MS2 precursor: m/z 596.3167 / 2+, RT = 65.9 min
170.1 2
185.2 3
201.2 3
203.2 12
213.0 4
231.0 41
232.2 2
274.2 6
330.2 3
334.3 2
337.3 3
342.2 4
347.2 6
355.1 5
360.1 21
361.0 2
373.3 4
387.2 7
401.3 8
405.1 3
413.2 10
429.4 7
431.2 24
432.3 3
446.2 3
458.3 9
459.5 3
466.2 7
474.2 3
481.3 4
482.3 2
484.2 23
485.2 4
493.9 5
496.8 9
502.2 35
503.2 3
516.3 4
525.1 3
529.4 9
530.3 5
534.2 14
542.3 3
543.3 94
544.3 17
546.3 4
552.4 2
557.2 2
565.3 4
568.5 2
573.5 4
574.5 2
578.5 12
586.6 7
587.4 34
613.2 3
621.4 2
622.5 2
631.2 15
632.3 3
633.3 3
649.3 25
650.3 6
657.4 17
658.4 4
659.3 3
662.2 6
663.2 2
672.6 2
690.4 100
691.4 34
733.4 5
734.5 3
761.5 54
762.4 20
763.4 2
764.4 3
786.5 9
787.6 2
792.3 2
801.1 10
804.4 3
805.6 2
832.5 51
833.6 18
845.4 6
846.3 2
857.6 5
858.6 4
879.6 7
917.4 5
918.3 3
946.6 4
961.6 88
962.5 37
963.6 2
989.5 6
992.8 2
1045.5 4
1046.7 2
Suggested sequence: TEEAAFPVTVK (99%)
PTMs: none
Formula: C54H86N12O18
Theoretical neutral mass: 1190.6183 Da
Matched intensity: 73%
Bonds covered: 8 of 10
Protein: Iron complex transport system substrate-binding protein (HNR31_000026, A0A7V9Z3A2)
Protein positions: 41-51
Interpreted peaks: 347.2 = y3, 446.2 = y4, 543.3 = y5, 690.4 = y6, 761.5 = y7, 832.5 = y8, 961.6 = y9, 231.0 = b2, 360.1 = b3, 431.2 = b4, 502.2 = b5, 649.3 = b6, 845.4 = b8, 1045.5 = b10, 330.2 = y3-NH3, 213.0 = b2-H2O, 342.2 = b3-H2O, 413.2 = b4-H2O, 484.2 = b5-H2O, 631.2 = b6-H2O, 203.2 = a2, 587.4 = precursor-H2O++, 361.0 = b3 M+1, 432.3 = b4 M+1, 485.2 = b5-H2O M+1, 503.2 = b5 M+1, 544.3 = y5 M+1, 632.3 = b6-H2O M+1, 650.3 = b6 M+1, 691.4 = y6 M+1, 762.4 = y7 M+1, 833.6 = y8 M+1, 846.3 = b8 M+1, 962.5 = y9 M+1

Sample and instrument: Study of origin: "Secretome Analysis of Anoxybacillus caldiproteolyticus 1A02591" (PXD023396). The analysed material came from Thermaerobacillus caldiproteolyticus. Secreted proteases of a thermophilic deep-sea hydrothermal vent bacterium were surveyed to understand its role in organic nitrogen degradation. The strain was grown in casein medium and the culture supernatant proteome was analysed in a single run. Recorded for this sample: strain: 1A02591; material: culture supernatant (secretome); medium: casein medium (0.3% casein, 0.2% yeast extract, artificial seawater, pH 7.5); time: 12 h growth at 55°C; extract: TCA/acetone precipitated proteins, trypsin digest; genome: JAEILW000000000. The sample was digested using trypsin. The spectra come from LTQ Orbitrap Elite, and fragmentation was by CID. Low-resolution MS/MS; allow 0.5 m/z on fragment masses.